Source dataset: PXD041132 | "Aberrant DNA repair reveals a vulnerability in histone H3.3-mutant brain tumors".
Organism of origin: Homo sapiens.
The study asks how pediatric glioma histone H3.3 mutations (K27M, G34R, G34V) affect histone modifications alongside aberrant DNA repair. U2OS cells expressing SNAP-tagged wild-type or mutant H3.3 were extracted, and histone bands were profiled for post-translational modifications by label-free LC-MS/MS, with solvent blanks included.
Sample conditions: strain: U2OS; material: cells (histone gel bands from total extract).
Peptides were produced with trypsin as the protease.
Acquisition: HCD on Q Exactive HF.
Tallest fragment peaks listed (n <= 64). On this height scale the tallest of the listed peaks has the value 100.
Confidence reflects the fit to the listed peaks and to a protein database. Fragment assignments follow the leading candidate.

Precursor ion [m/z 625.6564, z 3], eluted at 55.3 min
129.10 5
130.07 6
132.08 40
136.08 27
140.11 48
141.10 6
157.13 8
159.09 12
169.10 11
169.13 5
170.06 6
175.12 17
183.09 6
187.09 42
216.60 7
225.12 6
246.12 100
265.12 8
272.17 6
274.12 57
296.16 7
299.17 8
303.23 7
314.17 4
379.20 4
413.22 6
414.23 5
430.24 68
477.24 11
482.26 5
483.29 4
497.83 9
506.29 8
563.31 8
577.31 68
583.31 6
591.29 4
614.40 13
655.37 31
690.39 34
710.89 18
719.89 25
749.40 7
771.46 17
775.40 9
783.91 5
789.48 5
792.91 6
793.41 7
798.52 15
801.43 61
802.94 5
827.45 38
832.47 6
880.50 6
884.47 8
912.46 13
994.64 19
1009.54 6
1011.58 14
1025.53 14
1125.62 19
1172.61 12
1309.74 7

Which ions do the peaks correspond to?
175.12 y1, 430.24 y4, 577.31 y5, 690.39 y6, 827.45 y7, 414.23 y7(2+), 1011.58 y8, 506.29 y8(2+), 1125.62 y9, 563.31 y9(2+), 1309.74 y10, 655.37 y10(2+), 719.89 y11(2+), 801.43 y12(2+), 274.12 b2, 413.22 y4-NH3, 710.89 y11-H2O(2+), 792.91 y12-NH3(2+), 246.12 a2, 141.10 int. PA-CO, 169.10 int. PA, 296.16 int. EK(prop)-H2O, 299.17 int. K(prop)N, 314.17 int. EK(prop), 477.24 int. YEK(prop), 483.29 int. K(prop)NK(prop), 136.08 imm(Y), 159.09 imm(W), 793.41 y12-NH3(2+) 13C

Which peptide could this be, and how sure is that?
1) SWYEK(prop)NK(prop)HIFPASR (90%)

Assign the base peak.
The peak at m/z 246.12 is assigned to a2, which represents the first 2 residues (SW), charge 1+, minus CO.

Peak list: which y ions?
y1, y4, y5, y6, y7, y8, y9, y10, y11 and y12.

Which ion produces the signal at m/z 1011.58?
mz=1011.58; ion=y8; description=the last 8 residues (KHIFPASR), charge 1+